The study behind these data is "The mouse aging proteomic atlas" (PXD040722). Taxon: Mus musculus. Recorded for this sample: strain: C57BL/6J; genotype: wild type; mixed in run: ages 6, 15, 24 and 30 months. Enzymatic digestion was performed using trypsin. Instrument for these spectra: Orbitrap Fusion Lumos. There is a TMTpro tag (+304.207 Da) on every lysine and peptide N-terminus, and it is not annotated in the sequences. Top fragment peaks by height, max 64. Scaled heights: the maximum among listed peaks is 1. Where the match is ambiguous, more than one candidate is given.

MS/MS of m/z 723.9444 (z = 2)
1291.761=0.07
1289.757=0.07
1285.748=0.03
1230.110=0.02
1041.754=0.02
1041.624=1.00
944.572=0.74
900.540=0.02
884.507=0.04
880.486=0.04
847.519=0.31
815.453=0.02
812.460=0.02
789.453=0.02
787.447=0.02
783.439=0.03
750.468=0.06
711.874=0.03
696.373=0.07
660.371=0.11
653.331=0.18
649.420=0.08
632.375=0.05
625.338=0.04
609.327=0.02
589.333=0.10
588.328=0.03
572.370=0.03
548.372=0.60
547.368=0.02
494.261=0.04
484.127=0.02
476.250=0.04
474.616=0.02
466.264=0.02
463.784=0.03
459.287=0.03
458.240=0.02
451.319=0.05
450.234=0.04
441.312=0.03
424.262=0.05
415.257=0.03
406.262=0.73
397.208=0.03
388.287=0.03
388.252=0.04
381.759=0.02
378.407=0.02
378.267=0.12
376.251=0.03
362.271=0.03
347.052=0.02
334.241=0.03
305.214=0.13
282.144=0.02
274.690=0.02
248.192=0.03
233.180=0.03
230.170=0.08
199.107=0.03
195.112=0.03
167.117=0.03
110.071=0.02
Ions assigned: 1041.624 is y7+, 944.572 is y6+, 406.262 is b1+, 548.372 is y2+, 847.519 is y5+, 305.214 is whole tag, 378.267 is a1+, 649.420 is y3+, 750.468 is y4+, 424.262 is y5++, 451.319 is y1+, 494.261 is int(PPPTT), 415.257 is y5-H2O++, 195.112 is int(PP), 572.370 is a3+, 199.107 is int(PT), 397.208 is int(PPTT), 167.117 is int(PP-CO), 463.784 is y6-H2O++
Proposed sequence: TPPPTTPK
ID confidence: confident, 99%
Monoisotopic mass: 1445.8739 Da
Error: +0.2 ppm
Intensity explained: 71%
Bond coverage: 7 of 7
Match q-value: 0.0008
Neutral mass: 1445.874 Da
Order not fixed by the main ion series: none